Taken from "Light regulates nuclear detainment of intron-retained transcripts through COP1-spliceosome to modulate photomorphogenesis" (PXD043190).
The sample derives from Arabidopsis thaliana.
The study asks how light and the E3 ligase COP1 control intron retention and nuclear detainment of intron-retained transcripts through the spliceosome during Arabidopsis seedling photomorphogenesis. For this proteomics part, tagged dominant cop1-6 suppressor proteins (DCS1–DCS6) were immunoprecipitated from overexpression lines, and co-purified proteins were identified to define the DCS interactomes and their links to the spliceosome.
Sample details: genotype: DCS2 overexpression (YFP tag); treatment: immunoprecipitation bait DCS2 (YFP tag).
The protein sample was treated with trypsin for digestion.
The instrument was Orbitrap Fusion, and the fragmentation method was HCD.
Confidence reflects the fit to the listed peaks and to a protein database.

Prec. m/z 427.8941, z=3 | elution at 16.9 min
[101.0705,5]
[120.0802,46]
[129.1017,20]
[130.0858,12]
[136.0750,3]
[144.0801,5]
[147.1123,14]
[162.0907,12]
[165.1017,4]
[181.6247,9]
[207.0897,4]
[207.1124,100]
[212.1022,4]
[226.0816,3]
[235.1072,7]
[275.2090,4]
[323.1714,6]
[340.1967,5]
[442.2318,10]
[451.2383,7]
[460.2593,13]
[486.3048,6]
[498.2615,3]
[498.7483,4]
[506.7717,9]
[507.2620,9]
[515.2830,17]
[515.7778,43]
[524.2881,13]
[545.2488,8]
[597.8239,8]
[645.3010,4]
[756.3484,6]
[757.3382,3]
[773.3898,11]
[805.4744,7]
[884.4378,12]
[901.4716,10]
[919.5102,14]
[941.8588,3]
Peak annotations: 147.1123 y1+, 275.2090 y2+, 486.3048 y4+, 805.4744 y6+, 919.5102 y7+, 460.2593 y7++, 524.2881 y8++, 597.8239 y9++, 235.1072 b2+, 129.1017 y1-H2O+, 130.0858 y1-NH3+, 515.7778 y8-NH3++, 207.1124 a2+, 212.1022 int(PN), 340.1967 int(PNK), 101.0705 imm. Q, 120.0802 imm. F, 136.0750 imm. Y
First choice: SFQNYRPNKK, 99%
Elemental formula: C57H88N18O16 | Calculated monoisotopic mass: 1280.6626 Da | Precursor mass error: -1.6 ppm | Matched intensity: 67% | Specificity: one end was not made by the enzyme | Order taken from the database: Y5-R6, P7-N8